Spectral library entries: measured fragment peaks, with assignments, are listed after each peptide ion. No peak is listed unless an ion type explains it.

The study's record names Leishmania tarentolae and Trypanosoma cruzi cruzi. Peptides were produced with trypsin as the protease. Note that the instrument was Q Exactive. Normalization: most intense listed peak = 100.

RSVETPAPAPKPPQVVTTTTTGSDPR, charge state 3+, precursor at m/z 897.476
mass=226.155, height=11 <internal PK>
mass=255.145, height=3 <y2-NH3>
mass=272.172, height=100 <y2>
mass=323.171, height=2 <internal PPQ>
mass=394.245, height=2 <internal PAPK>
mass=419.725, height=2 <b8 2+>
mass=422.239, height=3 <internal PPQV>
mass=472.251, height=3 <b4>
mass=521.312, height=3 <internal PPQVV>
mass=573.298, height=3 <b5>
mass=616.343, height=9 <b12 2+>
mass=632.302, height=1 <y6>
mass=713.396, height=2 <a7>
mass=728.900, height=2 <b14 2+>
mass=741.389, height=11 <b7>
mass=778.431, height=4 <b15 2+>
mass=778.901, height=36 <y15 2+>
mass=827.971, height=4 <b16 2+>
mass=834.396, height=1 <y8>
mass=878.495, height=2 <b17 2+>
mass=881.483, height=5 <a9>
mass=891.477, height=3 <y17 2+>
mass=892.460, height=1 <b9-NH3>
mass=909.479, height=21 <b9>
mass=929.013, height=1 <b18 2+>
mass=935.440, height=2 <y9>
mass=970.535, height=1 <b19-H2O 2+>
mass=975.520, height=1 <y19 2+>
mass=1006.532, height=1 <b10>
mass=1036.493, height=6 <y10>
mass=1117.601, height=2 <b11-NH3>
mass=1134.628, height=35 <b11>
mass=1201.126, height=3 <b24-H2O 2+>
mass=1210.132, height=44 <b24 2+>
mass=1234.620, height=3 <y12>
mass=1362.698, height=1 <y13>
mass=1459.738, height=7 <y14>
mass=1556.791, height=8 <y15>
Match confidence: secure

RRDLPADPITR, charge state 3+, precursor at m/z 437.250
mass=158.092, height=3 <y1-NH3>
mass=175.118, height=16 <y1>
mass=214.621, height=42 <b3 2+>
mass=243.655, height=6 <y4 2+>
mass=259.139, height=4 <y2-NH3>
mass=271.163, height=7 <b4 2+>
mass=284.123, height=7 <internal PAD>
mass=311.177, height=4 <b5-NH3 2+>
mass=319.690, height=4 <b5 2+>
mass=355.209, height=3 <b6 2+>
mass=389.251, height=4 <y3>
mass=397.209, height=4 <internal DLPA>
mass=403.714, height=4 <b7-H2O 2+>
mass=404.209, height=6 <b7-NH3 2+>
mass=411.207, height=5 <b3-NH3>
mass=412.721, height=100 <b7 2+>
mass=461.252, height=4 <b8 2+>
mass=482.268, height=4 <internal RDLP>
mass=486.302, height=69 <y4>
mass=524.296, height=18 <b4-NH3>
mass=769.419, height=5 <y7>
mass=882.500, height=8 <y8>
Match confidence: secure